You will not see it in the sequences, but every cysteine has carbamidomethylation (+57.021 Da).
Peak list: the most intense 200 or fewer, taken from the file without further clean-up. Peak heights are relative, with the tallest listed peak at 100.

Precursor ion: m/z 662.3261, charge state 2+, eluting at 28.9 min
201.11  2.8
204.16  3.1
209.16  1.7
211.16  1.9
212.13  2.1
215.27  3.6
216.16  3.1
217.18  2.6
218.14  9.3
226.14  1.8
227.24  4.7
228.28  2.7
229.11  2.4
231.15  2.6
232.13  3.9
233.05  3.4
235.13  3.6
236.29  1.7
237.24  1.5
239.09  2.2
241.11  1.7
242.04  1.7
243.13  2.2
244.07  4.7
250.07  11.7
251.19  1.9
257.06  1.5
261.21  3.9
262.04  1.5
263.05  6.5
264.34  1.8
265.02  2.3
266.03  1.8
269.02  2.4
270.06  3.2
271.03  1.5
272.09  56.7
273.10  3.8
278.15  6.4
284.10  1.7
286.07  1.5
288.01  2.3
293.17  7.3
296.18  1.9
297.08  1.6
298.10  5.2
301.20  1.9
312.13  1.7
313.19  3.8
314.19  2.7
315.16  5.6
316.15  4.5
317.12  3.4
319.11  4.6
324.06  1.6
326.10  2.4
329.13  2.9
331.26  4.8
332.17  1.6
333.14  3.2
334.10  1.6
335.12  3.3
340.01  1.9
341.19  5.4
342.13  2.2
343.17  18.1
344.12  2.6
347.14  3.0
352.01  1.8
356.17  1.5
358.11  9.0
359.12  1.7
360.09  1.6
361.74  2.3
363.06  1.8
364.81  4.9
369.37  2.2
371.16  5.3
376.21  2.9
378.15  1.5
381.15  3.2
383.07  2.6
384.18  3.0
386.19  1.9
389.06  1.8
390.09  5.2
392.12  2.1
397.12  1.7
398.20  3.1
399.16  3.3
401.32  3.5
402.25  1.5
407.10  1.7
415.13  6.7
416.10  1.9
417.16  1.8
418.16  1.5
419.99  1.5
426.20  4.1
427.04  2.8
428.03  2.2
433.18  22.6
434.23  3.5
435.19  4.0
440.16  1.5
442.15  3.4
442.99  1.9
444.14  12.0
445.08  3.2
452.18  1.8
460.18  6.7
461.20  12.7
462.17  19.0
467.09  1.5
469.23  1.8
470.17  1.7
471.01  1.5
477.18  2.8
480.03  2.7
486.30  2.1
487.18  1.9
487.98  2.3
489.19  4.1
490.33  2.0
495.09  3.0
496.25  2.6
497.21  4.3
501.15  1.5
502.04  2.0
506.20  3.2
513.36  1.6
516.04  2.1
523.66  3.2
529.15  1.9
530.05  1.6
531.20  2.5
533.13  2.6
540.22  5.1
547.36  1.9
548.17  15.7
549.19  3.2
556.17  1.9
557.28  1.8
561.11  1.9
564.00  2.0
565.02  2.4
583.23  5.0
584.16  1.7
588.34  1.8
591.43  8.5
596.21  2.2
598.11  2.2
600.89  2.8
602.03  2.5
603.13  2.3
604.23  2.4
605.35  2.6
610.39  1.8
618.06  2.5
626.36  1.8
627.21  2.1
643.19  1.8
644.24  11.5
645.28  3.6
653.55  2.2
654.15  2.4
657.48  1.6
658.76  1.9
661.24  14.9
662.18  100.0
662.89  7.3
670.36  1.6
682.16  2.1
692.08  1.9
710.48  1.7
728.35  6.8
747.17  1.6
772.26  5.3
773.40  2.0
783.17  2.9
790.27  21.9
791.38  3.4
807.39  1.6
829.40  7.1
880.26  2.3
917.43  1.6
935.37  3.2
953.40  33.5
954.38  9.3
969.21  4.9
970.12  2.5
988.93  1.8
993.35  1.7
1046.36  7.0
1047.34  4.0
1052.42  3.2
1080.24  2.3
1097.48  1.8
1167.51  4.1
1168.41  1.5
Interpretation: VGDVYEIDGGTAK - 99%
PTMs: none | Elemental formula: C57H90N14O22 | Monoisotopic mass: 1322.6354 Da | Explained intensity: 30% | Backbone bonds with an ion: 10 of 12 | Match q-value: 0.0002 | From protein: SPbeta prophage-derived uncharacterized lipoprotein YonS (yonS, O31942) | Protein positions: 57-69 | Measured neutral mass: 1322.638 Da
Peaks accounted for: 218.14 -> y2 | 244.07 -> a3 | 272.09 -> b3 | 319.11 -> y3 | 331.26 -> y7++ | 343.17 -> a4 | 358.11 -> y4-H2O | 371.16 -> b4 | 376.21 -> y4 | 415.13 -> y5-H2O | 433.18 -> y5 | 434.23 -> y5 isotope | 506.20 -> a5 | 548.17 -> y6 | 549.19 -> y6 isotope | 644.24 -> y7-NH3 | 772.26 -> y8-H2O | 773.40 -> y8-H2O isotope | 790.27 -> y8 | 791.38 -> y8 isotope | 935.37 -> y9-H2O | 953.40 -> y9 | 954.38 -> y9 isotope | 1052.42 -> y10 | 1167.51 -> y11 | 1168.41 -> y11 isotope

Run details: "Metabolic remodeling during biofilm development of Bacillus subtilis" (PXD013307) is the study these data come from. Sampled organism(s): Bacillus subtilis subsp. subtilis NCIB 3610 = ATCC 6051 = DSM 10. The sample: strain: NCIB 3610; material: pellicle biofilm cells; time: 28 h. Cleavage enzyme: trypsin. For these spectra the fragmentation method was HCD. Fragment tolerance: 0.5 m/z.